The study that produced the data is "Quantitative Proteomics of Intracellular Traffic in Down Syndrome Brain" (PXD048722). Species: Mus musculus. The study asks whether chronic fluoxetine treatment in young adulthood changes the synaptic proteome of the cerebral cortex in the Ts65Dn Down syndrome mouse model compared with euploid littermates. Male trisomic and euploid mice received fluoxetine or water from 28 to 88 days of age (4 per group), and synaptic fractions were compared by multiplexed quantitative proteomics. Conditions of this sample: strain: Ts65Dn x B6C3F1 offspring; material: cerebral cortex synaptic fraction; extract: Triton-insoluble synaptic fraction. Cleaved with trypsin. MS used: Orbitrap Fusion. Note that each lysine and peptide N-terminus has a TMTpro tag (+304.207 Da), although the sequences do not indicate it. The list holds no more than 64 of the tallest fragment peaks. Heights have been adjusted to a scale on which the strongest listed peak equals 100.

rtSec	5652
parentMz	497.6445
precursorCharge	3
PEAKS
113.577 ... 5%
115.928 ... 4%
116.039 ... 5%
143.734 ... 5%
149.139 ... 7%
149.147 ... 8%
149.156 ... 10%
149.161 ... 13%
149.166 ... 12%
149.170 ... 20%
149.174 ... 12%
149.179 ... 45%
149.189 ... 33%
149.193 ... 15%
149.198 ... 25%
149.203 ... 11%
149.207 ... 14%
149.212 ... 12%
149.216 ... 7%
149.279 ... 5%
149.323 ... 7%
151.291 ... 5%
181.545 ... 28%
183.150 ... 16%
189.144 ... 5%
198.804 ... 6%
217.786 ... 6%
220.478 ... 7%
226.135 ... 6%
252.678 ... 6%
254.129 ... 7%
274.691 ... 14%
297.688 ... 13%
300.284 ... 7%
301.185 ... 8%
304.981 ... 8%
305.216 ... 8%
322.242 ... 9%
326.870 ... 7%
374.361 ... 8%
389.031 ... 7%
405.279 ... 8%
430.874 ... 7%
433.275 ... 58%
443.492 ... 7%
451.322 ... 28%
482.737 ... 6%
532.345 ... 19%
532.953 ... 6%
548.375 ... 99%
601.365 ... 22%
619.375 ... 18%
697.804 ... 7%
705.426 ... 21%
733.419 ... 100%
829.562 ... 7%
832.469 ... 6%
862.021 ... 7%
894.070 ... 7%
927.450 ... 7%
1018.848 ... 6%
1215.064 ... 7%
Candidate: QVSNPLPK
Confidence in the match: secure, 98%
PTMs: only the fixed ones
Chemical formula: C55[13C]14H117N13[15N]4O18
Precursor error: +0.2 ppm
Matched intensity: 43%
Cleavages seen: 6 of 7
Protein: Huntingtin-interacting protein 1 (Hip1, Q8VD75)
Organism: Mus musculus
Order taken from the database: P5-L6
Identified fragments: 733.419: b4, 548.375: y2, 433.275: b1, 451.322: y1, 601.365: b3-H2O, 705.426: a4, 532.345: b2, 619.375: b3, 274.691: y2²⁺, 405.279: a1, 305.216: intact tag